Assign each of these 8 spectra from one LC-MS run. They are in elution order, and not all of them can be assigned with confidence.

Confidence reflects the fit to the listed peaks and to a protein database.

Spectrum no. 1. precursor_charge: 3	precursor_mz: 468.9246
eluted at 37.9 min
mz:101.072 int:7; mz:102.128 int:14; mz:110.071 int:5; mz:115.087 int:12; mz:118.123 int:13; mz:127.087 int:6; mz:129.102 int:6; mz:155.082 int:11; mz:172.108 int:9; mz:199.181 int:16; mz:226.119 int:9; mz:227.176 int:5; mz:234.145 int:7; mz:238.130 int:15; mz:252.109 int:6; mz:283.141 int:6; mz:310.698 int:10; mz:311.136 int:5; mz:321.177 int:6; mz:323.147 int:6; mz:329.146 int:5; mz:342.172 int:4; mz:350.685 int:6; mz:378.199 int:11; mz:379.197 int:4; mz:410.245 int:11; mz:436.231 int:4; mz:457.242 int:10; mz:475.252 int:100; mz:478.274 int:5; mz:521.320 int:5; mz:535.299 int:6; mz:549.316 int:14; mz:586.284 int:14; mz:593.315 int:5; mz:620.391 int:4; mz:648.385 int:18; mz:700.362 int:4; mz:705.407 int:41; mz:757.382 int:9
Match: LLNHAVGPQPGSSK, 0.75
Interpreted peaks:
mz:101.072 int:7 = imm. Q; mz:102.128 int:14 = ?; mz:110.071 int:5 = imm. H; mz:115.087 int:12 = ?; mz:118.123 int:13 = ?; mz:127.087 int:6 = int. GP-CO; mz:129.102 int:6 = y1-H2O; mz:155.082 int:11 = int. GP; mz:172.108 int:9 = ?; mz:199.181 int:16 = a2; mz:226.119 int:9 = int. PQ; mz:227.176 int:5 = b2; mz:234.145 int:7 = y2; mz:238.130 int:15 = y5^2+; mz:252.109 int:6 = int. NH; mz:283.141 int:6 = int. GPQ; mz:310.698 int:10 = ?; mz:311.136 int:5 = ?; mz:321.177 int:6 = y3; mz:323.147 int:6 = int. NHA; mz:329.146 int:5 = int. PGSS; mz:342.172 int:4 = y7-NH3^2+; mz:350.685 int:6 = y7^2+; mz:378.199 int:11 = y4; mz:379.197 int:4 = y8^2+; mz:410.245 int:11 = ?; mz:436.231 int:4 = int. LNHA; mz:457.242 int:10 = y5-H2O; mz:475.252 int:100 = y5; mz:478.274 int:5 = b4; mz:521.320 int:5 = a5; mz:535.299 int:6 = ?; mz:549.316 int:14 = b5; mz:586.284 int:14 = y6-NH3; mz:593.315 int:5 = ?; mz:620.391 int:4 = a6; mz:648.385 int:18 = b6; mz:700.362 int:4 = y7; mz:705.407 int:41 = b7; mz:757.382 int:9 = y8

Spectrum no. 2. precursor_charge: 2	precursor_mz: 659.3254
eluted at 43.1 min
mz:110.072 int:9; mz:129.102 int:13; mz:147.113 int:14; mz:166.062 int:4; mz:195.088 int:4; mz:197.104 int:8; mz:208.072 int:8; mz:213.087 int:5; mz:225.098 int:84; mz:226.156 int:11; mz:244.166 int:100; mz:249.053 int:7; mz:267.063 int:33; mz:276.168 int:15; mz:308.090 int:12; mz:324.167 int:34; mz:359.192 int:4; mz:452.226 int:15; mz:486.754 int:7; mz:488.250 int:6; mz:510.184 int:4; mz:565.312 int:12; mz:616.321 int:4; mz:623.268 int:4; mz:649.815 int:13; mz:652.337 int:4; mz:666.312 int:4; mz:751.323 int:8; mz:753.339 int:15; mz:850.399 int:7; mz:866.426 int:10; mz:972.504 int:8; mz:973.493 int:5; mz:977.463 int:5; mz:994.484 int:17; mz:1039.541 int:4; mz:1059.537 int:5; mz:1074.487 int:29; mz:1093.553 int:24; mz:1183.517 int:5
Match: SHVQLSSGYDPK, 0.75
Interpreted peaks:
mz:110.072 int:9 = imm. H; mz:129.102 int:13 = y1-H2O; mz:147.113 int:14 = y1; mz:166.062 int:4 = ?; mz:195.088 int:4 = ?; mz:197.104 int:8 = a2; mz:208.072 int:8 = ?; mz:213.087 int:5 = int. DP; mz:225.098 int:84 = b2; mz:226.156 int:11 = y2-H2O; mz:244.166 int:100 = y2; mz:249.053 int:7 = ?; mz:267.063 int:33 = ?; mz:276.168 int:15 = ?; mz:308.090 int:12 = ?; mz:324.167 int:34 = b3; mz:359.192 int:4 = y3; mz:452.226 int:15 = b4; mz:486.754 int:7 = ?; mz:488.250 int:6 = ?; mz:510.184 int:4 = ?; mz:565.312 int:12 = b5; mz:616.321 int:4 = ?; mz:623.268 int:4 = ?; mz:649.815 int:13 = ?; mz:652.337 int:4 = b6; mz:666.312 int:4 = y6; mz:751.323 int:8 = ?; mz:753.339 int:15 = y7; mz:850.399 int:7 = ?; mz:866.426 int:10 = y8; mz:972.504 int:8 = ?; mz:973.493 int:5 = ?; mz:977.463 int:5 = y9-NH3; mz:994.484 int:17 = y9; mz:1039.541 int:4 = ?; mz:1059.537 int:5 = ?; mz:1074.487 int:29 = b10; mz:1093.553 int:24 = y10; mz:1183.517 int:5 = ?

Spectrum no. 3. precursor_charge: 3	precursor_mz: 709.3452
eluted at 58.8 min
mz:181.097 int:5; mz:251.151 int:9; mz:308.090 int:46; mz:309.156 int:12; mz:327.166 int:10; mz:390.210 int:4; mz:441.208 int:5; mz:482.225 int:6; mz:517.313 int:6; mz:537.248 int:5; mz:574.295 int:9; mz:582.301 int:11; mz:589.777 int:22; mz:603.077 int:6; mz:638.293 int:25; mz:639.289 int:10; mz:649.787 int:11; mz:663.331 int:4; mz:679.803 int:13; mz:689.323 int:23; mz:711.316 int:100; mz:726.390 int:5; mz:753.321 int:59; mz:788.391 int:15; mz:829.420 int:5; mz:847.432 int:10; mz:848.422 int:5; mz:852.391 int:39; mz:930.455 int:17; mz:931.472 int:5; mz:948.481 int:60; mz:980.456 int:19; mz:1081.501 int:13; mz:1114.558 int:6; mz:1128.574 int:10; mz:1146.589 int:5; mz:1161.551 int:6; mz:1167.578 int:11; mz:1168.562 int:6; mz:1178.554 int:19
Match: KQFLN[Deamidated]GGTTPTQVDTM[Oxidation]TNR, 0.90
Interpreted peaks:
mz:181.097 int:5 = ?; mz:251.151 int:9 = ?; mz:308.090 int:46 = ?; mz:309.156 int:12 = int. PTQ-H2O; mz:327.166 int:10 = int. PTQ; mz:390.210 int:4 = y3; mz:441.208 int:5 = ?; mz:482.225 int:6 = ?; mz:517.313 int:6 = b4; mz:537.248 int:5 = y4; mz:574.295 int:9 = y5-CH4SO; mz:582.301 int:11 = ?; mz:589.777 int:22 = y10^2+; mz:603.077 int:6 = ?; mz:638.293 int:25 = y5; mz:639.289 int:10 = ?; mz:649.787 int:11 = ?; mz:663.331 int:4 = ?; mz:679.803 int:13 = ?; mz:689.323 int:23 = y6-CH4SO; mz:711.316 int:100 = ?; mz:726.390 int:5 = ?; mz:753.321 int:59 = y6; mz:788.391 int:15 = y7-CH4SO; mz:829.420 int:5 = b8-H2O; mz:847.432 int:10 = b8; mz:848.422 int:5 = ?; mz:852.391 int:39 = y7; mz:930.455 int:17 = b9-H2O; mz:931.472 int:5 = ?; mz:948.481 int:60 = b9; mz:980.456 int:19 = y8; mz:1081.501 int:13 = y9; mz:1114.558 int:6 = y10-CH4SO; mz:1128.574 int:10 = b11-H2O; mz:1146.589 int:5 = b11; mz:1161.551 int:6 = ?; mz:1167.578 int:11 = ?; mz:1168.562 int:6 = ?; mz:1178.554 int:19 = y10

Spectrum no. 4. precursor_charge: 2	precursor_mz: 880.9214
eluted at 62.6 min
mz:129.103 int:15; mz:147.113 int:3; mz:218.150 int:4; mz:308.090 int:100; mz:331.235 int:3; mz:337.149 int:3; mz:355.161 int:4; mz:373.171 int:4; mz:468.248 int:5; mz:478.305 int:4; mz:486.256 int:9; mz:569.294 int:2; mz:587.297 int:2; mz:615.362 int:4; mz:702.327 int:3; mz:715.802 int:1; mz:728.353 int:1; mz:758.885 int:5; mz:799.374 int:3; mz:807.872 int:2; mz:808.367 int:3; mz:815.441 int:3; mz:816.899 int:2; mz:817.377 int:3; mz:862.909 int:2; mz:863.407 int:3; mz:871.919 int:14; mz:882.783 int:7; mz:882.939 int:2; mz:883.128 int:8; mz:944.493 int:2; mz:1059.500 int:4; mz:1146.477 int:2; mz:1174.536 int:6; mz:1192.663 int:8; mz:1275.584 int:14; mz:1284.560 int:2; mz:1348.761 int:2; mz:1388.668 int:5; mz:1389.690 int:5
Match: EDKLTDDEAEHFLAK, 0.75
Interpreted peaks:
mz:129.103 int:15 = y1-H2O; mz:147.113 int:3 = y1; mz:218.150 int:4 = y2; mz:308.090 int:100 = ?; mz:331.235 int:3 = y3; mz:337.149 int:3 = ?; mz:355.161 int:4 = b3-H2O; mz:373.171 int:4 = b3; mz:468.248 int:5 = b4-H2O; mz:478.305 int:4 = y4; mz:486.256 int:9 = b4; mz:569.294 int:2 = b5-H2O; mz:587.297 int:2 = b5; mz:615.362 int:4 = y5; mz:702.327 int:3 = b6; mz:715.802 int:1 = b12^2+; mz:728.353 int:1 = ?; mz:758.885 int:5 = y13^2+; mz:799.374 int:3 = ?; mz:807.872 int:2 = b14^2+; mz:808.367 int:3 = b14^2+ isotope; mz:815.441 int:3 = y7; mz:816.899 int:2 = ?; mz:817.377 int:3 = ?; mz:862.909 int:2 = ?; mz:863.407 int:3 = ?; mz:871.919 int:14 = parent-H2O^2+; mz:882.783 int:7 = ?; mz:882.939 int:2 = ?; mz:883.128 int:8 = ?; mz:944.493 int:2 = y8; mz:1059.500 int:4 = y9; mz:1146.477 int:2 = b10; mz:1174.536 int:6 = y10; mz:1192.663 int:8 = ?; mz:1275.584 int:14 = y11; mz:1284.560 int:2 = ?; mz:1348.761 int:2 = ?; mz:1388.668 int:5 = y12; mz:1389.690 int:5 = ?

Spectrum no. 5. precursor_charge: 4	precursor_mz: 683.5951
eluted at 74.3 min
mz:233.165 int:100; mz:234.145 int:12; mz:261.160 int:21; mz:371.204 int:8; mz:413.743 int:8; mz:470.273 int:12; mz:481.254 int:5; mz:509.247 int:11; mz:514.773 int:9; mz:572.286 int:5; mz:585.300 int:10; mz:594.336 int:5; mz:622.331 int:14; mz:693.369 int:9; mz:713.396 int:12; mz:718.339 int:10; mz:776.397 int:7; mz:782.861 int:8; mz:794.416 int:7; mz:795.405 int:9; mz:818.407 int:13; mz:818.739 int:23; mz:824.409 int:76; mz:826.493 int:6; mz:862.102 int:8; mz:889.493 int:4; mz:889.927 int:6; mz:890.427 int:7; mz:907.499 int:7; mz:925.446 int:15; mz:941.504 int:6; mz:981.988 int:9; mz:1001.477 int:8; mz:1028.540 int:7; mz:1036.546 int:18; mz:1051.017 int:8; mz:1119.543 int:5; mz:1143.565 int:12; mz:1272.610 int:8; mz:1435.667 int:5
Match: FISGLNHLATLEYEDSDIKDVHSK, 0.75
Interpreted peaks:
mz:233.165 int:100 = a2; mz:234.145 int:12 = y2; mz:261.160 int:21 = b2; mz:371.204 int:8 = y3; mz:413.743 int:8 = y7^2+; mz:470.273 int:12 = y4; mz:481.254 int:5 = ?; mz:509.247 int:11 = ?; mz:514.773 int:9 = y9^2+; mz:572.286 int:5 = y10^2+; mz:585.300 int:10 = y5; mz:594.336 int:5 = ?; mz:622.331 int:14 = ?; mz:693.369 int:9 = ?; mz:713.396 int:12 = y6; mz:718.339 int:10 = y12^2+; mz:776.397 int:7 = y20^3+; mz:782.861 int:8 = y13^2+; mz:794.416 int:7 = ?; mz:795.405 int:9 = y21^3+; mz:818.407 int:13 = ?; mz:818.739 int:23 = ?; mz:824.409 int:76 = y22^3+; mz:826.493 int:6 = ?; mz:862.102 int:8 = y23^3+; mz:889.493 int:4 = ?; mz:889.927 int:6 = y15^2+; mz:890.427 int:7 = y15^2+ isotope; mz:907.499 int:7 = ?; mz:925.446 int:15 = y16^2+; mz:941.504 int:6 = y8; mz:981.988 int:9 = y17^2+; mz:1001.477 int:8 = b18-NH3^2+; mz:1028.540 int:7 = y9; mz:1036.546 int:18 = ?; mz:1051.017 int:8 = ?; mz:1119.543 int:5 = ?; mz:1143.565 int:12 = y10; mz:1272.610 int:8 = y11; mz:1435.667 int:5 = y12

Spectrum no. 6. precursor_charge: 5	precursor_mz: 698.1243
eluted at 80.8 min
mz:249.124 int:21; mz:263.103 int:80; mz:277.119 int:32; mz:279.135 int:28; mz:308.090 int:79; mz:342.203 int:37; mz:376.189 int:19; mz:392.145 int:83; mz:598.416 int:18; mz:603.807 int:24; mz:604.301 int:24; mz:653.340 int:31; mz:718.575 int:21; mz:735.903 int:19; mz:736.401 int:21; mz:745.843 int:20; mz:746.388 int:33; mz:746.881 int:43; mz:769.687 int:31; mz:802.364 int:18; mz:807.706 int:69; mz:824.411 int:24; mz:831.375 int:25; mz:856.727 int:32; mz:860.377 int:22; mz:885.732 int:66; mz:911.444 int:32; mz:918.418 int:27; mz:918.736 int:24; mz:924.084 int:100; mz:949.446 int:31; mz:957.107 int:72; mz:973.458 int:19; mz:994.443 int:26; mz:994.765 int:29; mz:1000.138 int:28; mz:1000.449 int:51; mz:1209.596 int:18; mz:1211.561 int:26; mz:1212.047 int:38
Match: IIDFEVDSFN[Deamidated]GDHVHVGEHEFNYHSTEALK, 0.70
Interpreted peaks:
mz:249.124 int:21 = ?; mz:263.103 int:80 = ?; mz:277.119 int:32 = ?; mz:279.135 int:28 = ?; mz:308.090 int:79 = ?; mz:342.203 int:37 = b3; mz:376.189 int:19 = int. IDF; mz:392.145 int:83 = int. DFE; mz:598.416 int:18 = ?; mz:603.807 int:24 = ?; mz:604.301 int:24 = ?; mz:653.340 int:31 = ?; mz:718.575 int:21 = ?; mz:735.903 int:19 = ?; mz:736.401 int:21 = ?; mz:745.843 int:20 = b13^2+; mz:746.388 int:33 = ?; mz:746.881 int:43 = ?; mz:769.687 int:31 = ?; mz:802.364 int:18 = ?; mz:807.706 int:69 = y21^3+; mz:824.411 int:24 = ?; mz:831.375 int:25 = y14^2+; mz:856.727 int:32 = y22^3+; mz:860.377 int:22 = ?; mz:885.732 int:66 = y23^3+; mz:911.444 int:32 = ?; mz:918.418 int:27 = ?; mz:918.736 int:24 = ?; mz:924.084 int:100 = y24^3+; mz:949.446 int:31 = y16^2+; mz:957.107 int:72 = y25^3+; mz:973.458 int:19 = ?; mz:994.443 int:26 = ?; mz:994.765 int:29 = ?; mz:1000.138 int:28 = ?; mz:1000.449 int:51 = ?; mz:1209.596 int:18 = y10; mz:1211.561 int:26 = ?; mz:1212.047 int:38 = ?

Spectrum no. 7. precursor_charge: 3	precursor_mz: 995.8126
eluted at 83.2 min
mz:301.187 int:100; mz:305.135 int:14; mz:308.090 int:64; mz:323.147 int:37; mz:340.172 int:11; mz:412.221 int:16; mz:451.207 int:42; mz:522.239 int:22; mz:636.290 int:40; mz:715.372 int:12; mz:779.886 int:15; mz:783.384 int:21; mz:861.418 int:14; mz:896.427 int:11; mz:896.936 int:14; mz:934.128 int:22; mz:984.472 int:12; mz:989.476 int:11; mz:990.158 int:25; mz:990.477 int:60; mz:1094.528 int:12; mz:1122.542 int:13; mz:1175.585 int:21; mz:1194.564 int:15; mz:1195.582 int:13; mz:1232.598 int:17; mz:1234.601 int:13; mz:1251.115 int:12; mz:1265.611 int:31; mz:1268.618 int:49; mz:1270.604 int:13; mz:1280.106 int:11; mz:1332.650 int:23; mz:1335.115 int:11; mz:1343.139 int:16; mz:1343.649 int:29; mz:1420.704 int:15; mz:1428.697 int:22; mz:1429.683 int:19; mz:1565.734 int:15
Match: ANHQANPEFLNLAHYATSTW[Trp->Kynurenin]SAQQPGK, 0.40
Interpreted peaks:
mz:301.187 int:100 = y3; mz:305.135 int:14 = b3-H2O; mz:308.090 int:64 = ?; mz:323.147 int:37 = b3; mz:340.172 int:11 = ?; mz:412.221 int:16 = y4-NH3; mz:451.207 int:42 = b4; mz:522.239 int:22 = b5; mz:636.290 int:40 = b6; mz:715.372 int:12 = y7; mz:779.886 int:15 = ?; mz:783.384 int:21 = y14^2+; mz:861.418 int:14 = ?; mz:896.427 int:11 = b16^2+; mz:896.936 int:14 = b16^2+ isotope; mz:934.128 int:22 = y25^3+; mz:984.472 int:12 = ?; mz:989.476 int:11 = y9-NH3; mz:990.158 int:25 = ?; mz:990.477 int:60 = b18^2+; mz:1094.528 int:12 = ?; mz:1122.542 int:13 = b10; mz:1175.585 int:21 = y21^2+; mz:1194.564 int:15 = y11; mz:1195.582 int:13 = ?; mz:1232.598 int:17 = y22^2+; mz:1234.601 int:13 = ?; mz:1251.115 int:12 = ?; mz:1265.611 int:31 = y12; mz:1268.618 int:49 = ?; mz:1270.604 int:13 = b23-NH3^2+; mz:1280.106 int:11 = ?; mz:1332.650 int:23 = b12-NH3; mz:1335.115 int:11 = ?; mz:1343.139 int:16 = b24^2+; mz:1343.649 int:29 = b24^2+ isotope; mz:1420.704 int:15 = b13; mz:1428.697 int:22 = y13; mz:1429.683 int:19 = ?; mz:1565.734 int:15 = y14

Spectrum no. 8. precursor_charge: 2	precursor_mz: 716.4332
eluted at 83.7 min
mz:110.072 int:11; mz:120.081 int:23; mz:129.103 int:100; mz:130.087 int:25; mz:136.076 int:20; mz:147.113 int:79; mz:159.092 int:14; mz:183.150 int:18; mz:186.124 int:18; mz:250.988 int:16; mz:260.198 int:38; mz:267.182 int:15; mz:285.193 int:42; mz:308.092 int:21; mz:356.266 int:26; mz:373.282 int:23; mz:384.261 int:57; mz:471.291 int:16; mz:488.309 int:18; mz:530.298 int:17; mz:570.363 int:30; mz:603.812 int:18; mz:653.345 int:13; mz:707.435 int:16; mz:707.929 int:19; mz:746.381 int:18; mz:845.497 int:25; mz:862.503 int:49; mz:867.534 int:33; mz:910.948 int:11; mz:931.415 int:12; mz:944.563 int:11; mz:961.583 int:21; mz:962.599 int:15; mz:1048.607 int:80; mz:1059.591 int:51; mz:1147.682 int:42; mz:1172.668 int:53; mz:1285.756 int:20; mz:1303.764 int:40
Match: KGVVSVFQLDLVK, 0.55; else KGVVSVFQLDVLK, 0.20
Interpreted peaks under the best match:
mz:110.072 int:11 = ?; mz:120.081 int:23 = imm. F; mz:129.103 int:100 = y1-H2O; mz:130.087 int:25 = y1-NH3; mz:136.076 int:20 = ?; mz:147.113 int:79 = y1; mz:159.092 int:14 = ?; mz:183.150 int:18 = ?; mz:186.124 int:18 = b2; mz:250.988 int:16 = ?; mz:260.198 int:38 = ?; mz:267.182 int:15 = b3-H2O; mz:285.193 int:42 = b3; mz:308.092 int:21 = ?; mz:356.266 int:26 = a4; mz:373.282 int:23 = ?; mz:384.261 int:57 = b4; mz:471.291 int:16 = b5; mz:488.309 int:18 = ?; mz:530.298 int:17 = ?; mz:570.363 int:30 = b6; mz:603.812 int:18 = ?; mz:653.345 int:13 = ?; mz:707.435 int:16 = parent-H2O^2+; mz:707.929 int:19 = ?; mz:746.381 int:18 = ?; mz:845.497 int:25 = b8; mz:862.503 int:49 = y7; mz:867.534 int:33 = ?; mz:910.948 int:11 = ?; mz:931.415 int:12 = ?; mz:944.563 int:11 = ?; mz:961.583 int:21 = y8; mz:962.599 int:15 = ?; mz:1048.607 int:80 = y9; mz:1059.591 int:51 = ?; mz:1147.682 int:42 = y10; mz:1172.668 int:53 = ?; mz:1285.756 int:20 = b12; mz:1303.764 int:40 = y12

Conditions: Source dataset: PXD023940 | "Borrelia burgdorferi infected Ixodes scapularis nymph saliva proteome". The study identifies saliva proteins secreted by Ixodes scapularis nymph ticks, uninfected or infected with Borrelia burgdorferi, to find candidates linked to Lyme disease transmission. Saliva was collected non-invasively from unfed nymphs, from nymphs fed on rabbits every 12 h through 72 h, and from replete-fed nymphs. Each time point was analysed by LC-MS/MS in triplicate. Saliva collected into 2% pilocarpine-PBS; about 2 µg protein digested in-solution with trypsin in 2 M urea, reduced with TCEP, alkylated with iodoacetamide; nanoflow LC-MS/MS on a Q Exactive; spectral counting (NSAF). The protease used was trypsin. The spectra were recorded on Q Exactive.